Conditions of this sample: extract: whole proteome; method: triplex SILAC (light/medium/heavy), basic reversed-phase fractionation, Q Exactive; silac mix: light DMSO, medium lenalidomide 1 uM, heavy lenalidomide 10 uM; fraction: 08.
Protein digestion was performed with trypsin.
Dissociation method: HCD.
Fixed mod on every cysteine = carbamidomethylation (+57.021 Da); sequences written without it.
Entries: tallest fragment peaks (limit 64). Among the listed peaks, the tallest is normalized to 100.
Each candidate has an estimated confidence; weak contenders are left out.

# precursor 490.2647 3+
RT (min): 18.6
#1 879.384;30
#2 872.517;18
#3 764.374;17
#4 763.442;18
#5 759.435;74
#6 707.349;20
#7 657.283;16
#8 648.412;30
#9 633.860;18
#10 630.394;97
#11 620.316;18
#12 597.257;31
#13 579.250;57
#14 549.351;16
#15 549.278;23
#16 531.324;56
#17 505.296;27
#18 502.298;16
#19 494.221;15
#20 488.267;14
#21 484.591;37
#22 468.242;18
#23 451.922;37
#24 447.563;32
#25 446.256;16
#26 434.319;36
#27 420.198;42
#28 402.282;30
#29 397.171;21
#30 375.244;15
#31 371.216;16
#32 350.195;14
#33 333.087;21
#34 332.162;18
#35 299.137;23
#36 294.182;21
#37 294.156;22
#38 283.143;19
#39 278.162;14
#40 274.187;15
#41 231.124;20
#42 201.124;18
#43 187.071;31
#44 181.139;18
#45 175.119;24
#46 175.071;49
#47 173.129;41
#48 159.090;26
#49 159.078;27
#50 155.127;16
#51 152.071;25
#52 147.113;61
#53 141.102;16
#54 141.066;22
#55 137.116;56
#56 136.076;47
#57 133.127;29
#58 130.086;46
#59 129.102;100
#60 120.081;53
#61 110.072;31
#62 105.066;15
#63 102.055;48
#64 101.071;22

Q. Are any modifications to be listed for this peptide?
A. No, there is none to report.

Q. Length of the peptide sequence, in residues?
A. It has 12 residues.

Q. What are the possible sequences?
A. DSEKHIEVEVRK
Probability correct: 99%
Other contenders: none

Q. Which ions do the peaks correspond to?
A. y1-H2O at 129.102; y5 at 630.394; y6 at 759.435; y1 at 147.113; b5-H2O at 579.250; y4 at 531.324; a2 at 175.071; E immonium at 102.055; y1-NH3 at 130.086; b7^2 at 420.198; y11^3 at 451.922; precursor-NH3^3 at 484.591; H immonium at 110.072; b5 at 597.257; y3 at 402.282; y8^2 at 505.296; b5^2 at 299.137; y10^2 at 633.860; y7 at 872.517; y6-H2O^2 at 371.216